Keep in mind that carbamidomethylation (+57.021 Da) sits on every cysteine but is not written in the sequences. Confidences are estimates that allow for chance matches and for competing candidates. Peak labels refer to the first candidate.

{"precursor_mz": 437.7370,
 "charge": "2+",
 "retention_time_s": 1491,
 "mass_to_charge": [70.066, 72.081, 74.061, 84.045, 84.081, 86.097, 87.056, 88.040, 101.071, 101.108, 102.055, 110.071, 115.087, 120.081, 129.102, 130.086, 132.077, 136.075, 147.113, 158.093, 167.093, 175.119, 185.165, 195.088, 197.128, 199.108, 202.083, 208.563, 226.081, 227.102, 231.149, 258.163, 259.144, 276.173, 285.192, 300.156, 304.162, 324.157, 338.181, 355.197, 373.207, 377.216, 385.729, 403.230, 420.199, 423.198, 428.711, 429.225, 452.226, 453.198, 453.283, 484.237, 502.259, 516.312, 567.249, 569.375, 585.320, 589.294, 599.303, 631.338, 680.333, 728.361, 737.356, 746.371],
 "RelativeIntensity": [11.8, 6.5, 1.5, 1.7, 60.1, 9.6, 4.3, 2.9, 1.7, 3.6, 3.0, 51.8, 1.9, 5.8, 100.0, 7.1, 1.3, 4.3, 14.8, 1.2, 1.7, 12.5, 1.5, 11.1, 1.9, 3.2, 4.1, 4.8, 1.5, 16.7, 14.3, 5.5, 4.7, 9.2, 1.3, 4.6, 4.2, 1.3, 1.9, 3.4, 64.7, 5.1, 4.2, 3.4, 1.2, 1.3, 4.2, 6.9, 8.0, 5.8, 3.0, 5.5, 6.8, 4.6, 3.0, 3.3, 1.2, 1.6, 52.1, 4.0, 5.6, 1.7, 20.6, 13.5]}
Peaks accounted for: y1 +K 147.11, y3 +PE 373.21, y5 +PE 599.30, y5^2+ 300.16, y6 +F 746.37, b2 +KF 276.17, b6 728.36, y1-18 129.10, y1-17 130.09, y3-18 355.20, y4-18 484.24, b2-17 259.14, a1 101.11, precursor-17^2+ 429.23, internal-PEP 324.16, internal-PEPE 453.20, immonium P 70.07, immonium E-18 84.05, immonium K-17 84.08, immonium E 102.06, immonium F 120.08
Ranked matches:
#1 KFPEPEK - near certain
Modifications: none | Molecular formula: C41H63N9O12 | Cleavages seen: 4 of 6 | Organism: Amycolatopsis mediterranei | Neutral mass: 873.459 Da | Stretches of unproven order: P3-E4, P5-E6
Further peaks fit a co-eluting peptide: HGLDNYR (2+), giving y1 175.12, b2 195.09, y2 338.18, b4 423.20, y3 452.23, y4 567.25, y5 680.33, y6 737.36

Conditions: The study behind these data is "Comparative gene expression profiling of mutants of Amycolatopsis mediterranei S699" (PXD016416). Species: Amycolatopsis mediterranei S699. Sample conditions: material: cells. Cleavage enzyme: trypsin. The mass spectrometer used for acquisition was Q Exactive.